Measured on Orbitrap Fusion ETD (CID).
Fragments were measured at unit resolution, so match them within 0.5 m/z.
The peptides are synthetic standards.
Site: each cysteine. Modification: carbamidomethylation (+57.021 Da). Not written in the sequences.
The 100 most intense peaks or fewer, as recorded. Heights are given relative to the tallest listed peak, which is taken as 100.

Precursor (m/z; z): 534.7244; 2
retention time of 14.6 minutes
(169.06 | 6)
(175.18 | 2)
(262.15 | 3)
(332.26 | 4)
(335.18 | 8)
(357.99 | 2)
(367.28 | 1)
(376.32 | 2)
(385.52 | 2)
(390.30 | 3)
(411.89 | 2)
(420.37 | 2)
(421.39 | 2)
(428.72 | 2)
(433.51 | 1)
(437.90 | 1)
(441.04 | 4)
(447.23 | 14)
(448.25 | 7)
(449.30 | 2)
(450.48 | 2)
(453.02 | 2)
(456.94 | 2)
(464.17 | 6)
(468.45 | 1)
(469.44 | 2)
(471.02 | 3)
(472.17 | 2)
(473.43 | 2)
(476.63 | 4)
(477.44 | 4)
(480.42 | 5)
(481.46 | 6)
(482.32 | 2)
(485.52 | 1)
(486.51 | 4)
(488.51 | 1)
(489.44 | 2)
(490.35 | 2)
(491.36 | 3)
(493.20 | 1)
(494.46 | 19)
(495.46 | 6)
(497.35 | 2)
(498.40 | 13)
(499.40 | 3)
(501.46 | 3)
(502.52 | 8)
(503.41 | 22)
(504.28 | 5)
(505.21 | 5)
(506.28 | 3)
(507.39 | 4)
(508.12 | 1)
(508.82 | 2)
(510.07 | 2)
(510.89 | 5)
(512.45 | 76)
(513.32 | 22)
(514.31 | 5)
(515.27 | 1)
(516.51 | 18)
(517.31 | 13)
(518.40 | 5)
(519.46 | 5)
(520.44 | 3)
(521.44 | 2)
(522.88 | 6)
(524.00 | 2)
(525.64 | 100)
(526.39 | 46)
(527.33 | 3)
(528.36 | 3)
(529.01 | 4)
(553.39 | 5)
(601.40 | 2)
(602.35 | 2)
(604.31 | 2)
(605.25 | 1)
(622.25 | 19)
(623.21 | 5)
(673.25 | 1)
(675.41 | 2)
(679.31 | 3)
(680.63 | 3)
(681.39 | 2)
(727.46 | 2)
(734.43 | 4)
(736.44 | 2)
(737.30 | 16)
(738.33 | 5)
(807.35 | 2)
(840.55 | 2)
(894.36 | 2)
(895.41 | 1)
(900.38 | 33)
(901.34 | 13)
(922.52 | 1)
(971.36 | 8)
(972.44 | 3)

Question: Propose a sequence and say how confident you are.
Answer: PAYDSAECR
Chance of being right: 99%
Could also be: none close

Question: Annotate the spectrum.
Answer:
mz,ion
335.18,y2
464.17,y3
622.25,y5
737.30,y6
900.38,y7
971.36,y8
169.06,b2
332.26,b3
447.23,b4
734.43,b7
604.31,y5-H2O
525.64,parent-H2O++
623.21,y5 isotope
738.33,y6 isotope
901.34,y7 isotope
972.44,y8 isotope

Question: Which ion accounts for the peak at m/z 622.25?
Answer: At m/z 622.25: y5, corresponding to the last 5 residues (SAECR), charge 1+.

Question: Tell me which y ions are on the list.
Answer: y2, y3, y5, y6, y7 and y8.

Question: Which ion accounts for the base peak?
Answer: m/z 525.64 is due to parent-H2O++, that is, the whole peptide after loss of water.

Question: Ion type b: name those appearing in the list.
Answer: b2, b3, b4 and b7.